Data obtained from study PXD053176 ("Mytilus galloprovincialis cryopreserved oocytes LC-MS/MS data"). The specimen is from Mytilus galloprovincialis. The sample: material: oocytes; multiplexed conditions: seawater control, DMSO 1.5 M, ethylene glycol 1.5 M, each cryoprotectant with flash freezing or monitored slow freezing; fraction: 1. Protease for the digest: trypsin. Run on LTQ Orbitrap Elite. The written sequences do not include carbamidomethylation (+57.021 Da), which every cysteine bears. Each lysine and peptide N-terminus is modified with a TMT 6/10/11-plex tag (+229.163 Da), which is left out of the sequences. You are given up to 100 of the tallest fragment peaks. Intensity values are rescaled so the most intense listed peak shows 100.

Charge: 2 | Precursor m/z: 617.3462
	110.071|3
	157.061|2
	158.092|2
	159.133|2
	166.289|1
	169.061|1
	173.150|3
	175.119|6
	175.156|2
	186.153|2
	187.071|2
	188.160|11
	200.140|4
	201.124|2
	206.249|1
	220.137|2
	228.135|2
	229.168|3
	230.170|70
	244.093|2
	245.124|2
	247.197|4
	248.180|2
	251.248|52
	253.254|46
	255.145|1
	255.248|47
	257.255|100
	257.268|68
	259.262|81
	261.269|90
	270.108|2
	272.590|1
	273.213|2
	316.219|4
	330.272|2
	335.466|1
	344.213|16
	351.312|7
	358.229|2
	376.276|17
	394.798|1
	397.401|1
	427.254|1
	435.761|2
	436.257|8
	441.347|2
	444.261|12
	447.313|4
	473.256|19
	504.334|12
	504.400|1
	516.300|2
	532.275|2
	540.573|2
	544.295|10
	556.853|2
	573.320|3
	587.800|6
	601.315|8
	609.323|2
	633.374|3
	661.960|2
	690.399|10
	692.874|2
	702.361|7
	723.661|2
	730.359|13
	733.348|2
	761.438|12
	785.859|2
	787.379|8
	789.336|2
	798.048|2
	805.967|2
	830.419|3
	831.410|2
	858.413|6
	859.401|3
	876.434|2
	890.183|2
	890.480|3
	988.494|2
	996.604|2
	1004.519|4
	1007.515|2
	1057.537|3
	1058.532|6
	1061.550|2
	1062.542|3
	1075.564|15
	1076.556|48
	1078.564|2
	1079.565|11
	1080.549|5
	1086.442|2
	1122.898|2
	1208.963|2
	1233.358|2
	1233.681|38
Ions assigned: intact tag 230.170; a1+ 316.219; b1+ 344.213; y1+ 376.276; y2+ 447.313; b2+ 473.256; y3+ 504.334; a3+ 516.300; b3+ 544.295; a4+ 573.320; b4+ 601.315; y4+ 633.374; y5+ 690.399; a5+ 702.361; b5+ 730.359; y6+ 761.438; b6+ 787.379; a7+ 830.419; b7+ 858.413; y7+ 890.480; prec+ 1233.681
Best match: NEAGEGAK
Confidence: probable, 90%
Molecular formula: C46[13C]8H90N12[15N]2O18
Calculated mass: 1232.6767 Da
Mass error: +1.0 ppm
Bonds covered: 7 of 7
Neutral mass: 1232.678 Da
Order not fixed by the main ion series: none